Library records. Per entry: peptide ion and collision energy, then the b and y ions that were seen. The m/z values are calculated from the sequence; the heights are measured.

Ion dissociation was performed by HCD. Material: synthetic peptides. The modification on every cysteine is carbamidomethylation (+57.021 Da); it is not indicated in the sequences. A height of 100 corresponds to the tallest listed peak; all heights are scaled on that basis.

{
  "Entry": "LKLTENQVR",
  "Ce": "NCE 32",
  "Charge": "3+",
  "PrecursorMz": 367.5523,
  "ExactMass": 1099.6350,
  "mz": [175.119, 242.186, 274.187, 355.270, 402.246, 456.318, 494.283, 516.289, 585.361, 645.331, 699.404, 746.379, 859.463],
  "intensity": [100, 23, 60, 9, 43, 6, 3, 35, 4, 10, 1, 18, 8],
  "annotation": ["y1", "b2", "y2", "b3", "y3", "b4", "y8^2", "y4", "b5", "y5", "b6", "y6", "y7"]
}

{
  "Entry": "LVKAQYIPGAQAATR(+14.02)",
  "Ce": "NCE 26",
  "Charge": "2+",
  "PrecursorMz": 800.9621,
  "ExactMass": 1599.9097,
  "mz": [341.255, 412.292, 540.350, 560.315, 688.374, 694.886, 703.414, 744.420, 785.426, 816.498, 898.510, 1061.574, 1189.632, 1260.670],
  "intensity": [4, 10, 9, 3, 3, 38, 14, 1, 100, 42, 22, 22, 18, 20],
  "annotation": ["b3", "b4", "b5", "y5", "y7", "y13^2", "b6", "y14^2", "y8", "b7", "y9", "y10", "y11", "y12"]
}

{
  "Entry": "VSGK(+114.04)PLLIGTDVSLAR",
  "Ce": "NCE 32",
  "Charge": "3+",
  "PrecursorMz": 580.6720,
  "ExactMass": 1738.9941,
  "mz": [175.119, 187.108, 246.156, 359.240, 381.211, 405.248, 446.272, 486.267, 545.341, 660.367, 696.404, 761.415, 809.488, 818.437, 922.572, 931.521, 1044.605, 1254.742],
  "intensity": [6, 8, 3, 3, 3, 4, 26, 11, 29, 23, 12, 31, 40, 100, 5, 21, 5, 8],
  "annotation": ["y1", "b2", "y2", "y3", "y7^2", "b7^2", "y4", "b4", "y5", "y6", "b6", "y7", "b7", "y8", "b8", "y9", "y10", "y12"]
}

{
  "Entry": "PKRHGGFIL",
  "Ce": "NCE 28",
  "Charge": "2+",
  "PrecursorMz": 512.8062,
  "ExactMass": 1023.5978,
  "mz": [132.102, 226.155, 245.186, 382.256, 390.717, 447.259, 464.280, 519.315, 576.336, 633.358, 643.356, 780.426, 799.457, 893.510, 927.552],
  "intensity": [3, 1, 5, 2, 31, 100, 2, 3, 1, 3, 2, 17, 5, 4, 3],
  "annotation": ["y1", "b2", "y2", "b3", "b7^2", "b8^2", "y8^2", "b4", "b5", "b6", "y6", "b7", "y7", "b8", "y8"]
}

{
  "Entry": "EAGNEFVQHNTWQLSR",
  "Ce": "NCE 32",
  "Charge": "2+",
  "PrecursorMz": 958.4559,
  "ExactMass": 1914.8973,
  "mz": [175.119, 201.087, 258.108, 262.151, 372.151, 375.235, 501.194, 503.294, 521.265, 634.828, 648.262, 689.373, 708.363, 747.331, 772.884, 790.421, 829.905, 858.416, 875.389, 893.935, 904.464, 1012.448, 1041.522, 1126.491, 1169.581, 1227.539, 1268.649, 1413.618, 1415.718, 1541.677, 1544.760, 1654.761, 1658.803, 1715.825],
  "intensity": [18, 7, 3, 20, 11, 18, 16, 24, 10, 6, 10, 23, 18, 7, 7, 26, 5, 18, 3, 8, 67, 7, 97, 5, 100, 4, 49, 3, 25, 2, 5, 2, 1, 2],
  "annotation": ["y1", "b2", "b3", "y2", "b4", "y3", "b5", "y4", "y8^2", "y10^2", "b6", "y5", "y11^2", "b7", "y12^2", "y6", "y13^2", "y14^2", "b8", "y15^2", "y7", "b9", "y8", "b10", "y9", "b11", "y10", "b12", "y11", "b13", "y12", "b14", "y13", "y14"]
}

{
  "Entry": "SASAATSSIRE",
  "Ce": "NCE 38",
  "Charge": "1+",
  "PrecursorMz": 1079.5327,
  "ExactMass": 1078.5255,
  "mz": [159.076, 246.108, 317.146, 388.183, 489.230, 504.278, 992.501],
  "intensity": [40, 59, 57, 51, 31, 28, 100],
  "annotation": ["b2", "b3", "b4", "b5", "b6", "y4", "y10"]
}

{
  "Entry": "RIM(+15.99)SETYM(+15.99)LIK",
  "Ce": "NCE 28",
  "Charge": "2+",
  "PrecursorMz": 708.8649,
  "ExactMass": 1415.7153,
  "mz": [147.113, 260.197, 373.281, 449.210, 520.316, 522.728, 579.270, 633.302, 734.350, 784.427, 897.413, 1044.449, 1157.533, 1270.617],
  "intensity": [70, 53, 20, 15, 7, 100, 17, 15, 28, 5, 57, 82, 77, 43],
  "annotation": ["y1", "y2", "y3", "b7^2", "y4", "b8^2", "b9^2", "b5", "b6", "y6", "b7", "b8", "b9", "b10"]
}